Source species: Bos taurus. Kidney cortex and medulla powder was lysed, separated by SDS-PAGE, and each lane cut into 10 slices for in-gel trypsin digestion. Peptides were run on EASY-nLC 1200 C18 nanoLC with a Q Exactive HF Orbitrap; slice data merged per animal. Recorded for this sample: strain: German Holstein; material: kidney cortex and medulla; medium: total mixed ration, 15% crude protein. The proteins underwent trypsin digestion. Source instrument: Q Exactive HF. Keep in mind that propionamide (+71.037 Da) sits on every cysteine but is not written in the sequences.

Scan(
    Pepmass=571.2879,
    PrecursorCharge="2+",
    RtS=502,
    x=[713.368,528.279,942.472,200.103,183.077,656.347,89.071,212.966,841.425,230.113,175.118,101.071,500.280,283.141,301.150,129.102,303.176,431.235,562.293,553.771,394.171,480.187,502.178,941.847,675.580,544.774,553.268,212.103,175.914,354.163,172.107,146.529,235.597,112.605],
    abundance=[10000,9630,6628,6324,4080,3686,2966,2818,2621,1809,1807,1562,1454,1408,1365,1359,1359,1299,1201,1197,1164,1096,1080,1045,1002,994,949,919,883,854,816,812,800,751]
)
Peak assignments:
- y1 +R, 175.12
- y2 +Q, 303.18
- y3 +Q, 431.24
- y5 +PQ, 656.35
- y6 +G, 713.37
- y7 +Q, 841.43
- y8 +T, 942.47
- b2 +AQ, 200.10
- b3 +T, 301.15
- b2-NH3, 183.08
- b3-H2O, 283.14
- a2, 172.11
- int(QT-H2O), 212.10
- int(QT), 230.11
- imm. Q, 101.07
Putative peptide: AQTQGPQQQR, very high, 99%
Mods: none; Elemental formula: C45H76N18O17; Matched intensity: 59%; Cleavages seen: 7 of 9; Protein: Mitochondrial import inner membrane translocase subunit TIM50 (TIMM50, Q3SZB3); Residues: 48-57; Taxon: Bos taurus; Precursor neutral mass: 1140.561 Da; Order not fixed by the main ion series: A1-Q2, P6-Q7